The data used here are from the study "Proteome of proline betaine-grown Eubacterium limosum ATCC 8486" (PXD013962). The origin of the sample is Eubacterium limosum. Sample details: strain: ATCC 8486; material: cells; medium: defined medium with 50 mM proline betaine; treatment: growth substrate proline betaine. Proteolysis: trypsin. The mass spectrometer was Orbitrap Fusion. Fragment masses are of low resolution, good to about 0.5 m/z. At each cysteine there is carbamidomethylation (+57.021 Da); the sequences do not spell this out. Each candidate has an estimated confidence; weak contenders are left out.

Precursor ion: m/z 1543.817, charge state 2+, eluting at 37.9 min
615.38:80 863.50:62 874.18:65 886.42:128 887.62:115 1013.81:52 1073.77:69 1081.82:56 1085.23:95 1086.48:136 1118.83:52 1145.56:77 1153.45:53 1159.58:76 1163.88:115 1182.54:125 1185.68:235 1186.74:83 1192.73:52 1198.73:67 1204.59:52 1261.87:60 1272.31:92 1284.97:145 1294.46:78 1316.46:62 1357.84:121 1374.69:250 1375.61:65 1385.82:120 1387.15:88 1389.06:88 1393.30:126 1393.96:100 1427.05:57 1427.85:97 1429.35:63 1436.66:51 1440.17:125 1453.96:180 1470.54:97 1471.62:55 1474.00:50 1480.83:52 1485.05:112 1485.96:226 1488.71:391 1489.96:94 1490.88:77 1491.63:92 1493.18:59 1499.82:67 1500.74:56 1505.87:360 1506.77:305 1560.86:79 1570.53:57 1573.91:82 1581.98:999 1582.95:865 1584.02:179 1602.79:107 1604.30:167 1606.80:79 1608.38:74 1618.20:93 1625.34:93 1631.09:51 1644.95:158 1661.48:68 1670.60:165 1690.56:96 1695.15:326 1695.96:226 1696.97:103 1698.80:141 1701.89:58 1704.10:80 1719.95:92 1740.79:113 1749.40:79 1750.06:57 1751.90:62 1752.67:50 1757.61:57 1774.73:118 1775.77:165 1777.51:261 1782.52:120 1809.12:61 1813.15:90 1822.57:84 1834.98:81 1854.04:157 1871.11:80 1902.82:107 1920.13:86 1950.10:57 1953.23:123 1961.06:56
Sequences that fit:
  IGMTQIFTENGTVIPVTVVEAGPCVVVQK | 90%
Formula: C137H228N34O42S2
Theoretical neutral mass: 3085.6192 Da
Share of listed intensity explained: 40%
Cleavages seen: 10 of 28
Species: Eubacterium limosum
Neutral mass: 3085.619 Da
Order taken from the database: I1-M3, T4-G11, T12-V13, E20-A21, G22-K29
Matched peaks: 1581.98 -> y15 | 1582.95 -> y15 isotope | 1488.71 -> b14-NH3 | 1505.87 -> b14 | 1695.15 -> y16 | 1506.77 -> b14 isotope | 1374.69 -> b13-H2O | 1185.68 -> y11 | 1695.96 -> y16 isotope | 1284.97 -> y12 | 1086.48 -> y10 | 886.42 -> y8 | 1393.30 -> y26++ | 1385.82 -> y13 | 1485.05 -> y14 | 1602.79 -> b15 | 1186.74 -> y11 isotope | 1701.89 -> b16 | 1192.73 -> b11